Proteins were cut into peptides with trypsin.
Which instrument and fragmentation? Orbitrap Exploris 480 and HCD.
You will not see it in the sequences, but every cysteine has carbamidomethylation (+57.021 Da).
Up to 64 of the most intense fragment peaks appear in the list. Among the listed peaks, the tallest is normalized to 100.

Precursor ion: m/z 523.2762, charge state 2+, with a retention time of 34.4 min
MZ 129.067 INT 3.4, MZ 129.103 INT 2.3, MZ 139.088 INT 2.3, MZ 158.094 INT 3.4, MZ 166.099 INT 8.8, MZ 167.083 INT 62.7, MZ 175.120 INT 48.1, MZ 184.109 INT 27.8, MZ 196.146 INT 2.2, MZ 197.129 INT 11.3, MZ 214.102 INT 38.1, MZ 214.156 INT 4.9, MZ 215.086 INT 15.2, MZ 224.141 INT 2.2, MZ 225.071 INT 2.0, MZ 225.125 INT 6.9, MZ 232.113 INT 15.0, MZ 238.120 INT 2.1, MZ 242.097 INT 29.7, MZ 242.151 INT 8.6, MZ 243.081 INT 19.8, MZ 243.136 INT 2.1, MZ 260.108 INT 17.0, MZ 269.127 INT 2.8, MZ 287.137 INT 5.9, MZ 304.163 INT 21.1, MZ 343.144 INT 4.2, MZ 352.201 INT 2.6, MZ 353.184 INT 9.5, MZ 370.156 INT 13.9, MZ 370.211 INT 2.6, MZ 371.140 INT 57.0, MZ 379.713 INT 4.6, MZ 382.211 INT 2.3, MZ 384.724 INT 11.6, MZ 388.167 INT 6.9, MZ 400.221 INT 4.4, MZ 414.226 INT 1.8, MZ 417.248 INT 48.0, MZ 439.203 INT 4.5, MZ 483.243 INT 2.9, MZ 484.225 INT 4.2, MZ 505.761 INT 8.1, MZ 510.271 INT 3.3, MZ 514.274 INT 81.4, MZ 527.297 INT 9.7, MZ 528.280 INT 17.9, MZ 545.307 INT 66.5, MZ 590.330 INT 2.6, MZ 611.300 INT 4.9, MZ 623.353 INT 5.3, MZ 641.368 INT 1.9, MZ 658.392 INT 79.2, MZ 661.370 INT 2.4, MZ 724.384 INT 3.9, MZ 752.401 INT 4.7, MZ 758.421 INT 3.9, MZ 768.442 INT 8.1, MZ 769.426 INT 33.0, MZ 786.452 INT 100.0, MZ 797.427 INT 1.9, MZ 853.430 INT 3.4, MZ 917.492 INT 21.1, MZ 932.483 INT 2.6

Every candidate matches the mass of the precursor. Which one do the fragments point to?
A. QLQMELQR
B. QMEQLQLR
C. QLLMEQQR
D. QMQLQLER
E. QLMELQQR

Pick D, QMQLQLER. Ion types: b and y; matched: 5 for A, 4 for B, 3 for C, 9 for D and 3 for E.

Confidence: 0.99
Assignments: 158.094 y1-NH3 | 175.120 y1 | 214.156 QL-CO internal | 225.125 LE-H2O internal | 232.113 a2 | 242.097 b2-H2O | 242.151 QL internal | 243.081 b2-NH3 | 243.136 LE internal | 260.108 b2 | 287.137 y2-NH3 | 304.163 y2 | 370.156 b3-H2O | 370.211 QLQ internal | 371.140 b3-NH3 | 384.724 y6-H2O++ | 388.167 b3 | 400.221 y3-NH3 | 417.248 y3 | 483.243 b4-H2O | 484.225 b4-NH3 | 514.274 prec-H2O++ | 527.297 y4-H2O | 528.280 y4-NH3 | 545.307 y4 | 611.300 b5-H2O | 641.368 y5-NH3 | 658.392 y5 | 724.384 b6-H2O | 768.442 y6-H2O | 769.426 y6-NH3 | 786.452 y6 | 853.430 b7-H2O | 917.492 y7